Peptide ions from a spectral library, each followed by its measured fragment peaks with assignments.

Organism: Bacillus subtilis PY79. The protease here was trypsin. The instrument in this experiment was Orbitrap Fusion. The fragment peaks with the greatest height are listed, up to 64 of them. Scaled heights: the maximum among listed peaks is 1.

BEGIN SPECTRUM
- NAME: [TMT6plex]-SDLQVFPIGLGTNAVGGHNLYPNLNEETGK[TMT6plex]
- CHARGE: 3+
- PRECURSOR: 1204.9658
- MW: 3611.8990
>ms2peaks
110.0716 [0.159] imm H; 120.0811 [0.055] imm F; 176.1601 [0.044]; 178.2335 [0.058];
183.1498 [0.056]; 188.1601 [0.032]; 195.0880 [0.043] internal GH; 212.1035 [0.052] internal PN;
224.1147 [0.039] internal HN-28; 230.1709 [0.324] cleaved tag; 248.1817 [0.042]; 252.1098 [0.110] internal HN;
259.2670 [0.938]; 268.1664 [0.072] internal PIG; 309.1315 [0.038] internal GHN; 317.2032 [0.040] b1;
325.1882 [0.030] internal PNL; 347.1836 [0.037]; 353.2555 [0.029]; 365.1940 [0.031] internal HNL;
366.1534 [0.076] internal GGHN; 376.2768 [0.114] y1; 394.2210 [0.030]; 422.2144 [0.037] internal GHNL;
432.2307 [0.445] b2; 433.2988 [0.170] y2; 465.2213 [0.032]; 479.2377 [0.058];
517.3181 [0.041] a3; 534.3466 [0.199] y3; 536.2587 [0.059]; 545.3150 [0.259] b3;
562.3420 [0.063]; 578.3061 [0.029]; 642.3021 [0.041]; 645.3788 [0.198] y4-18;
649.3436 [0.031]; 651.2872 [0.031]; 663.3894 [0.126] y4; 672.3758 [0.029];
673.3740 [1.000] b4; 744.4479 [0.177] a5; 772.4426 [0.804] b5; 774.4260 [0.040] y5-18;
792.4316 [0.102] y5; 891.5156 [0.170] a6; 901.4999 [0.043] b6-18; 906.4745 [0.133] y6;
919.5112 [0.836] b6; 1016.5624 [0.069] b7; 1019.5586 [0.106] y7; 1075.5547 [0.047];
1129.6460 [0.131] b8; 1133.6010 [0.054] y8; 1144.5690 [0.046]; 1162.6644 [0.032];
1186.6626 [0.081] b9; 1189.5977 [0.028]; 1213.6326 [0.087] y9-17; 1230.6552 [0.697] y9;
1299.7581 [0.051] b10; 1393.7173 [0.131] y10; 1506.8079 [0.034] y11; 2108.1023 [0.097]
END SPECTRUM
Conf.: 0.90

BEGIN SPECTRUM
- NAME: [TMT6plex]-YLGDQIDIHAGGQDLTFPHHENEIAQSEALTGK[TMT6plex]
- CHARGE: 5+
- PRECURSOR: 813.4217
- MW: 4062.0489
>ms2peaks
101.0712 [0.061] imm Q; 102.0552 [0.045] imm E; 110.0715 [0.376] imm H; 120.0810 [0.101] imm F;
136.0760 [0.065] imm Y; 176.1601 [0.047]; 199.0723 [0.049] internal SE-18; 200.1033 [0.035] internal AQ;
209.1037 [0.037] internal HA; 217.0827 [0.072] internal SE; 230.1709 [0.310] cleaved tag; 235.1200 [0.045] internal PH;
248.1814 [0.049]; 251.1510 [0.042] internal IH; 259.2684 [0.866]; 267.1096 [0.037] internal HE;
313.2457 [0.039]; 376.2771 [0.237] y1; 393.2352 [0.093] b1; 433.2988 [0.706] y2;
473.3305 [0.141]; 506.3196 [0.098] b2; 510.1960 [0.057] internal HENE; 516.3356 [0.037] y3-18;
534.3471 [0.783] y3; 544.3310 [0.054]; 563.3412 [0.039] b3; 615.2623 [0.041] internal PHHEN;
629.4213 [0.035] y4-18; 647.4318 [0.281] y4; 698.4416 [0.062]; 700.4591 [0.042] y5-18;
716.3147 [0.039]; 718.4695 [0.179] y5; 744.3094 [0.142] internal PHHENE; 806.4263 [0.303] b5;
892.4098 [0.065]; 919.5102 [0.057] b6; 927.4301 [0.044]; 930.7908 [0.046];
934.5491 [0.043] y7; 977.4789 [0.046] b24^3; 1001.4967 [0.053]; 1034.5389 [1.000] b7;
1141.1134 [0.041]; 1147.6235 [0.457] b8; 1256.6881 [0.055] a9; 1284.6824 [0.325] b9;
1355.7271 [0.533] b10; 1412.7354 [0.087] b11; 1597.8252 [0.112] b13; 1670.7333 [0.057];
1712.8497 [0.566] b14; 1755.8361 [0.064]; 1825.9344 [0.189] b15; 1882.9681 [0.044];
1908.9703 [0.373] b16-18; 1926.9819 [0.113] b16; 2056.0483 [0.084] b17-18; 2074.0544 [0.114] b17;
2308.1516 [0.077] b19; 2573.2666 [0.065]; 2688.3071 [0.168] b22; 2817.3560 [0.582] b23
END SPECTRUM
Conf.: 0.90